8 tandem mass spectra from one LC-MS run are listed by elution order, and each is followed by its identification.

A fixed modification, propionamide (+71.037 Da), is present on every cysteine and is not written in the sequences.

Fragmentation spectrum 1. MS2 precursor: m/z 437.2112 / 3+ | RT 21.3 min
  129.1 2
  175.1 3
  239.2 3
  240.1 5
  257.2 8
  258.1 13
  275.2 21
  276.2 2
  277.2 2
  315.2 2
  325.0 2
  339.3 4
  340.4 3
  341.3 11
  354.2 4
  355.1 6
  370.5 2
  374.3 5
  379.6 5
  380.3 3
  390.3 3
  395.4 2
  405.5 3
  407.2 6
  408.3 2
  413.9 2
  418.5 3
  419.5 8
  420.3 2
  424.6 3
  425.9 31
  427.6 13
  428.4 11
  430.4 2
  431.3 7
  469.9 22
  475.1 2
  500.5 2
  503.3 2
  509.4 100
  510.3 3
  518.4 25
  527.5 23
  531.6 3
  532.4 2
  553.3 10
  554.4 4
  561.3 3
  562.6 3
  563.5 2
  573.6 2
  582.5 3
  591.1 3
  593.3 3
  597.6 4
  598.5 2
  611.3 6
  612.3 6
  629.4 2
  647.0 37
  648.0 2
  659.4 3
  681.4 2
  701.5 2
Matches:
  QQDAWKYDQK (confidence 99%)
Chemical formula: C58H84N16O19
Bond coverage: 6 of 9
Assigned peaks:
  129.1 2 none
  175.1 3 none
  239.2 3 b2-H2O
  240.1 5 none
  257.2 8 b2
  258.1 13 y2-NH3
  275.2 21 y2
  276.2 2 none
  277.2 2 none
  315.2 2 none
  325.0 2 none
  339.3 4 none
  340.4 3 none
  341.3 11 y5++
  354.2 4 b3-H2O
  355.1 6 none
  370.5 2 none
  374.3 5 none
  379.6 5 none
  380.3 3 none
  390.3 3 y3
  395.4 2 none
  405.5 3 none
  407.2 6 none
  408.3 2 none
  413.9 2 none
  418.5 3 none
  419.5 8 none
  420.3 2 none
  424.6 3 none
  425.9 31 none
  427.6 13 none
  428.4 11 none
  430.4 2 none
  431.3 7 none
  469.9 22 y7++
  475.1 2 none
  500.5 2 none
  503.3 2 none
  509.4 100 b8-H2O++
  510.3 3 none
  518.4 25 b8++ or y8-H2O++
  527.5 23 y8++
  531.6 3 none
  532.4 2 none
  553.3 10 y4
  554.4 4 y4 iso1
  561.3 3 none
  562.6 3 none
  563.5 2 none
  573.6 2 none
  582.5 3 none
  591.1 3 none
  593.3 3 none
  597.6 4 none
  598.5 2 none
  611.3 6 none
  612.3 6 none
  629.4 2 none
  647.0 37 none
  648.0 2 none
  659.4 3 none
  681.4 2 none
  701.5 2 none

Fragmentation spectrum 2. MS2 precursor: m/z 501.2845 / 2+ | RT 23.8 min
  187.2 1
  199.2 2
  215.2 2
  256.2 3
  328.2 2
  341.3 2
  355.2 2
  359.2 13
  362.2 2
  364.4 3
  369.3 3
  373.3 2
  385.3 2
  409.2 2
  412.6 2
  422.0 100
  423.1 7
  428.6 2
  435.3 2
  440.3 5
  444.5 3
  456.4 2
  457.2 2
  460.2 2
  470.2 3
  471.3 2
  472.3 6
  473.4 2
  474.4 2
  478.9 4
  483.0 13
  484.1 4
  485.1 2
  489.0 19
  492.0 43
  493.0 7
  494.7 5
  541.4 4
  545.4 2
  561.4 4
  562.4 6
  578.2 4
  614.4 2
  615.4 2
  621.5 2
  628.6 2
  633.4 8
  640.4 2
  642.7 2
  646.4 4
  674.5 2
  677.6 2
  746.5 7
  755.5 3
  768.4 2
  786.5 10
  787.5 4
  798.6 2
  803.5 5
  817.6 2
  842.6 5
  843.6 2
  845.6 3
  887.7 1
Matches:
  GVVLAAESAGK (confidence 99%)
Chemical formula: C43H76N12O15
Bond coverage: 5 of 10
Assigned peaks:
  187.2 1 none
  199.2 2 none
  215.2 2 none
  256.2 3 b3
  328.2 2 none
  341.3 2 a4
  355.2 2 none
  359.2 13 none
  362.2 2 none
  364.4 3 none
  369.3 3 b4
  373.3 2 none
  385.3 2 none
  409.2 2 none
  412.6 2 none
  422.0 100 none
  423.1 7 none
  428.6 2 none
  435.3 2 none
  440.3 5 b5
  444.5 3 none
  456.4 2 none
  457.2 2 none
  460.2 2 none
  470.2 3 none
  471.3 2 none
  472.3 6 none
  473.4 2 none
  474.4 2 none
  478.9 4 none
  483.0 13 none
  484.1 4 none
  485.1 2 none
  489.0 19 none
  492.0 43 precursor-H2O++
  493.0 7 none
  494.7 5 none
  541.4 4 none
  545.4 2 none
  561.4 4 none
  562.4 6 y6
  578.2 4 none
  614.4 2 none
  615.4 2 none
  621.5 2 none
  628.6 2 none
  633.4 8 y7
  640.4 2 b7
  642.7 2 none
  646.4 4 none
  674.5 2 none
  677.6 2 none
  746.5 7 y8
  755.5 3 none
  768.4 2 none
  786.5 10 none
  787.5 4 none
  798.6 2 none
  803.5 5 none
  817.6 2 none
  842.6 5 none
  843.6 2 none
  845.6 3 y9
  887.7 1 none

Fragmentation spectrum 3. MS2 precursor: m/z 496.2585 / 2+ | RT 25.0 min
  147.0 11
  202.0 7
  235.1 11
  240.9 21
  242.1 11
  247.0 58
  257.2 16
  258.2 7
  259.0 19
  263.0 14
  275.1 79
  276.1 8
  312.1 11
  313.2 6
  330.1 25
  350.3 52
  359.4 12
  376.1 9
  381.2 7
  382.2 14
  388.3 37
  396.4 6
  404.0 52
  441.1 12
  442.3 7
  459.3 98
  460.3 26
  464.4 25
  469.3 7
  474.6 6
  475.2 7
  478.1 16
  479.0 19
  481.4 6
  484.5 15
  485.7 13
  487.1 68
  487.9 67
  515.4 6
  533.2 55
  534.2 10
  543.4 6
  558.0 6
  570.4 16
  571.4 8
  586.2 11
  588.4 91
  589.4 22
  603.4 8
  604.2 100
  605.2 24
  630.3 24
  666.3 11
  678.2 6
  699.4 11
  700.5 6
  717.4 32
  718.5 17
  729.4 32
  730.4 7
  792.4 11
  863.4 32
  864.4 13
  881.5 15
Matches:
  (pyro)-QYEEAIKK (confidence 99%)
Chemical formula: C45H70N10O15
Bond coverage: 5 of 7
Assigned peaks:
  147.0 11 y1
  202.0 7 none
  235.1 11 none
  240.9 21 none
  242.1 11 none
  247.0 58 a2
  257.2 16 y2-H2O
  258.2 7 none
  259.0 19 none
  263.0 14 none
  275.1 79 b2
  276.1 8 none
  312.1 11 none
  313.2 6 none
  330.1 25 none
  350.3 52 none
  359.4 12 y6++
  376.1 9 a3
  381.2 7 none
  382.2 14 none
  388.3 37 y3
  396.4 6 none
  404.0 52 b3
  441.1 12 none
  442.3 7 none
  459.3 98 y4
  460.3 26 y4 iso1
  464.4 25 none
  469.3 7 none
  474.6 6 none
  475.2 7 none
  478.1 16 none
  479.0 19 none
  481.4 6 none
  484.5 15 none
  485.7 13 none
  487.1 68 precursor-H2O++
  487.9 67 none
  515.4 6 none
  533.2 55 b4
  534.2 10 b4 iso1
  543.4 6 none
  558.0 6 none
  570.4 16 y5-H2O
  571.4 8 none
  586.2 11 b5-H2O
  588.4 91 y5
  589.4 22 y5 iso1
  603.4 8 none
  604.2 100 b5
  605.2 24 b5 iso1
  630.3 24 none
  666.3 11 none
  678.2 6 none
  699.4 11 none
  700.5 6 none
  717.4 32 y6
  718.5 17 y6 iso1
  729.4 32 none
  730.4 7 none
  792.4 11 none
  863.4 32 none
  864.4 13 none
  881.5 15 none

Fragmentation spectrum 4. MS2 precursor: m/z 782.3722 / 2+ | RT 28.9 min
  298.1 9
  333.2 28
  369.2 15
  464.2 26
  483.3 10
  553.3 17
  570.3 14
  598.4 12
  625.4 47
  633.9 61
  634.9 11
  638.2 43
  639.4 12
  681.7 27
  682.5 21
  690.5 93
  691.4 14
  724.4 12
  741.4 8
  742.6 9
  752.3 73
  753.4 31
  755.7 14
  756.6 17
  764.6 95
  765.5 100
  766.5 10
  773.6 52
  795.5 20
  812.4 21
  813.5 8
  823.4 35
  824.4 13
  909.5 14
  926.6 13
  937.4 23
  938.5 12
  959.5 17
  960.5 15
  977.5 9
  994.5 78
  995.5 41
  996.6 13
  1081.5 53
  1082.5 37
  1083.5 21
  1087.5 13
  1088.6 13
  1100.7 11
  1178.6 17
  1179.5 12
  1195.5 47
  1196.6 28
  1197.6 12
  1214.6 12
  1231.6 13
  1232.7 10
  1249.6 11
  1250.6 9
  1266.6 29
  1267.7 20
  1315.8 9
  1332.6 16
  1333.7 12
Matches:
  ALIANSGNANCMTGR (confidence 99%)
Chemical formula: C61H106N22O22S2
Bond coverage: 12 of 14
Assigned peaks:
  298.1 9 b3
  333.2 28 y3
  369.2 15 b4
  464.2 26 y4
  483.3 10 b5
  553.3 17 b6-NH3
  570.3 14 b6
  598.4 12 y11++
  625.4 47 none
  633.9 61 y12++
  634.9 11 none
  638.2 43 y5
  639.4 12 y5 iso1
  681.7 27 none
  682.5 21 none
  690.5 93 y13++
  691.4 14 none
  724.4 12 b8-NH3
  741.4 8 b8
  742.6 9 none
  752.3 73 y6
  753.4 31 y6 iso1
  755.7 14 none
  756.6 17 none
  764.6 95 none
  765.5 100 none
  766.5 10 none
  773.6 52 precursor-H2O++
  795.5 20 none
  812.4 21 b9
  813.5 8 b9 iso1
  823.4 35 y7
  824.4 13 y7 iso1
  909.5 14 b10-NH3
  926.6 13 b10
  937.4 23 y8
  938.5 12 y8 iso1
  959.5 17 none
  960.5 15 none
  977.5 9 none
  994.5 78 y9
  995.5 41 y9 iso1
  996.6 13 none
  1081.5 53 y10
  1082.5 37 y10 iso1
  1083.5 21 none
  1087.5 13 none
  1088.6 13 none
  1100.7 11 b11
  1178.6 17 none
  1179.5 12 none
  1195.5 47 y11
  1196.6 28 y11 iso1
  1197.6 12 none
  1214.6 12 b12-NH3
  1231.6 13 b12
  1232.7 10 b12 iso1
  1249.6 11 none
  1250.6 9 none
  1266.6 29 y12
  1267.7 20 y12 iso1
  1315.8 9 none
  1332.6 16 b13
  1333.7 12 b13 iso1

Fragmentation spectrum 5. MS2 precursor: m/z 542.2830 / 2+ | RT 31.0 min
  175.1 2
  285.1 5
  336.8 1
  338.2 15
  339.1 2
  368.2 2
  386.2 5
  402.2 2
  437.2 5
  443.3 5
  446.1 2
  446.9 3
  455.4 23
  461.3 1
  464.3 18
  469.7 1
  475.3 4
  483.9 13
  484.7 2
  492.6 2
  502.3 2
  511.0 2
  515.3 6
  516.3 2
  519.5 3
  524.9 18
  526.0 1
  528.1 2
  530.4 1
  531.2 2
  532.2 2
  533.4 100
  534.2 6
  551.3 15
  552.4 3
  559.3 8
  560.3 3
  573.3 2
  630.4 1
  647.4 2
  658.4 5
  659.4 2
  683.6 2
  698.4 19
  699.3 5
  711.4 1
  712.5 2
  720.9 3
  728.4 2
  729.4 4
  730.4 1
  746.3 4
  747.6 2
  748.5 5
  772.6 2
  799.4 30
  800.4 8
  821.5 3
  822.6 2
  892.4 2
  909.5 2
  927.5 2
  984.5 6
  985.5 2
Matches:
  VGQTFNVYR (confidence 99%)
Chemical formula: C49H74N14O14
Bond coverage: 8 of 8
Assigned peaks:
  175.1 2 y1
  285.1 5 b3
  336.8 1 none
  338.2 15 y2
  339.1 2 none
  368.2 2 b4-H2O
  386.2 5 b4
  402.2 2 none
  437.2 5 y3
  443.3 5 none
  446.1 2 none
  446.9 3 none
  455.4 23 y7-H2O++
  461.3 1 none
  464.3 18 y7++
  469.7 1 none
  475.3 4 none
  483.9 13 y8-H2O++
  484.7 2 none
  492.6 2 none
  502.3 2 none
  511.0 2 none
  515.3 6 b5-H2O
  516.3 2 none
  519.5 3 none
  524.9 18 none
  526.0 1 none
  528.1 2 none
  530.4 1 none
  531.2 2 none
  532.2 2 none
  533.4 100 precursor-H2O++
  534.2 6 none
  551.3 15 y4
  552.4 3 y4 iso1
  559.3 8 none
  560.3 3 none
  573.3 2 none
  630.4 1 none
  647.4 2 none
  658.4 5 none
  659.4 2 none
  683.6 2 none
  698.4 19 y5
  699.3 5 y5 iso1
  711.4 1 none
  712.5 2 none
  720.9 3 none
  728.4 2 b7-H2O
  729.4 4 b7-NH3
  730.4 1 b7-NH3 iso1
  746.3 4 b7
  747.6 2 none
  748.5 5 none
  772.6 2 none
  799.4 30 y6
  800.4 8 y6 iso1
  821.5 3 none
  822.6 2 none
  892.4 2 none
  909.5 2 none
  927.5 2 y7
  984.5 6 y8
  985.5 2 y8 iso1

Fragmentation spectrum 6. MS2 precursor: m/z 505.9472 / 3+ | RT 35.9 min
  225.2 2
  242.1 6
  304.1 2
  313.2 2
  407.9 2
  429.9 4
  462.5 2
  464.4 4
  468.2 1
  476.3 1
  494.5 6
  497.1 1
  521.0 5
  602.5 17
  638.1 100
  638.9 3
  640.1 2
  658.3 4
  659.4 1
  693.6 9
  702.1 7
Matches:
  LQAYLLRPGAEER (confidence 99%)
Chemical formula: C67H110N20O20
Bond coverage: 7 of 12
Assigned peaks:
  225.2 2 b2-NH3
  242.1 6 b2
  304.1 2 y2
  313.2 2 b3
  407.9 2 none
  429.9 4 b7++
  462.5 2 none
  464.4 4 y8++
  468.2 1 none
  476.3 1 none
  494.5 6 none
  497.1 1 none
  521.0 5 y9++
  602.5 17 y10++
  638.1 100 y11++
  638.9 3 none
  640.1 2 none
  658.3 4 y6
  659.4 1 y6 iso1
  693.6 9 y12-NH3++
  702.1 7 y12++

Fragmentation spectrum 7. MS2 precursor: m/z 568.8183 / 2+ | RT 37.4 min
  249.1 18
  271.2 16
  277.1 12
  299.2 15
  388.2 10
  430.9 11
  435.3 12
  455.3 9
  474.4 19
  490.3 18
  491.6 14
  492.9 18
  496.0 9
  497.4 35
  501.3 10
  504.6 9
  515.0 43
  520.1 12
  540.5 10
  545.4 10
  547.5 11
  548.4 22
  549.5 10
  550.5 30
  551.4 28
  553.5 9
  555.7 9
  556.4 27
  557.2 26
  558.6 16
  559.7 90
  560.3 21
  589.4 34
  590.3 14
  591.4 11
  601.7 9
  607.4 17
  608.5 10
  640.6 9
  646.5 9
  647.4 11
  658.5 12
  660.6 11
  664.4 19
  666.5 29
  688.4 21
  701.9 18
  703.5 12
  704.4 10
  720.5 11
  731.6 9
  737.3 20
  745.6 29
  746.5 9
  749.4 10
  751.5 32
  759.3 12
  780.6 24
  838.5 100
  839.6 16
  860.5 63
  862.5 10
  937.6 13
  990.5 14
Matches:
  YITAVVEVSR (confidence 99%)
Chemical formula: C51H85N13O16
Bond coverage: 4 of 9
Assigned peaks:
  249.1 18 a2
  271.2 16 none
  277.1 12 b2
  299.2 15 none
  388.2 10 none
  430.9 11 y8++
  435.3 12 none
  455.3 9 none
  474.4 19 none
  490.3 18 y4
  491.6 14 none
  492.9 18 none
  496.0 9 none
  497.4 35 none
  501.3 10 none
  504.6 9 none
  515.0 43 none
  520.1 12 none
  540.5 10 none
  545.4 10 none
  547.5 11 none
  548.4 22 b5
  549.5 10 b5 iso1
  550.5 30 none
  551.4 28 none
  553.5 9 none
  555.7 9 none
  556.4 27 none
  557.2 26 none
  558.6 16 none
  559.7 90 precursor-H2O++
  560.3 21 none
  589.4 34 y5
  590.3 14 y5 iso1
  591.4 11 none
  601.7 9 none
  607.4 17 none
  608.5 10 none
  640.6 9 none
  646.5 9 none
  647.4 11 b6
  658.5 12 none
  660.6 11 none
  664.4 19 none
  666.5 29 none
  688.4 21 y6
  701.9 18 none
  703.5 12 none
  704.4 10 none
  720.5 11 none
  731.6 9 none
  737.3 20 none
  745.6 29 none
  746.5 9 none
  749.4 10 none
  751.5 32 none
  759.3 12 none
  780.6 24 none
  838.5 100 none
  839.6 16 none
  860.5 63 y8
  862.5 10 none
  937.6 13 none
  990.5 14 none

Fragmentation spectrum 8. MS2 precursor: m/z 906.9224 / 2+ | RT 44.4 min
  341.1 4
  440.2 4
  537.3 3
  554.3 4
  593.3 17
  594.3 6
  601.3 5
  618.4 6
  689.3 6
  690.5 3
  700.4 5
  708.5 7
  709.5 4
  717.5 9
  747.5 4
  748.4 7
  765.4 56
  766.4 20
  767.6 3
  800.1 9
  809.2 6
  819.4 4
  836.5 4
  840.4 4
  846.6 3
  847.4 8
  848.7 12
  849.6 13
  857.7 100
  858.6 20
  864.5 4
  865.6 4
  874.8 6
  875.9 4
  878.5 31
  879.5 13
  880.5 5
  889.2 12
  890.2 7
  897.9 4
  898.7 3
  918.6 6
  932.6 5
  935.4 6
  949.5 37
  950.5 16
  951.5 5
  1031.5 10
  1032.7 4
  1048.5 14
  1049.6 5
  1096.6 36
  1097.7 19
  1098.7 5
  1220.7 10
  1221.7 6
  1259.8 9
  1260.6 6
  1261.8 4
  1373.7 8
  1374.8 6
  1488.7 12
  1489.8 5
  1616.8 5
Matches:
  VPQDNYFALGDNSASSK (confidence 99%)
Chemical formula: C78H117N21O29
Bond coverage: 11 of 16
Assigned peaks:
  341.1 4 none
  440.2 4 b4
  537.3 3 b5-NH3
  554.3 4 b5
  593.3 17 y6
  594.3 6 y6 iso1
  601.3 5 none
  618.4 6 none
  689.3 6 a6
  690.5 3 none
  700.4 5 b6-NH3
  708.5 7 y7
  709.5 4 y7 iso1
  717.5 9 b6
  747.5 4 y8-H2O
  748.4 7 y8-NH3
  765.4 56 y8
  766.4 20 y8 iso1
  767.6 3 none
  800.1 9 y15-H2O++
  809.2 6 none
  819.4 4 none
  836.5 4 a7
  840.4 4 none
  846.6 3 b7-H2O
  847.4 8 b7-NH3
  848.7 12 y16-H2O++
  849.6 13 none
  857.7 100 y16++
  858.6 20 none
  864.5 4 b7
  865.6 4 none
  874.8 6 none
  875.9 4 none
  878.5 31 y9
  879.5 13 y9 iso1
  880.5 5 none
  889.2 12 none
  890.2 7 none
  897.9 4 none
  898.7 3 none
  918.6 6 b8-NH3
  932.6 5 y10-NH3
  935.4 6 b8
  949.5 37 y10
  950.5 16 y10 iso1
  951.5 5 none
  1031.5 10 b9-NH3
  1032.7 4 b9-NH3 iso1
  1048.5 14 b9
  1049.6 5 b9 iso1
  1096.6 36 y11
  1097.7 19 y11 iso1
  1098.7 5 none
  1220.7 10 b11
  1221.7 6 b11 iso1
  1259.8 9 y12
  1260.6 6 y12 iso1
  1261.8 4 none
  1373.7 8 y13
  1374.8 6 y13 iso1
  1488.7 12 y14
  1489.8 5 y14 iso1
  1616.8 5 y15

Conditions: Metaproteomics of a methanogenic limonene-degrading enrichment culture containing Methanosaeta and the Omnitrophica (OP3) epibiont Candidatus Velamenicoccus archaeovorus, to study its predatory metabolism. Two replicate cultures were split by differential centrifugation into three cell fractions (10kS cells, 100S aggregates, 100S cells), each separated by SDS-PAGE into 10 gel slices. The sample: run type: fraction series; organism: Methanosaeta and Candidatus Velamenicoccus archaeovorus (enrichment culture); material: cells; medium: methanogenic medium with limonene as carbon source; extract: 10 000 S pellet (10kS cells); fraction: gel slice 10. For digestion, trypsin was used. Which instrument and fragmentation? LTQ Orbitrap Velos and CID. Fragments were measured at unit resolution, so match them within 0.5 m/z.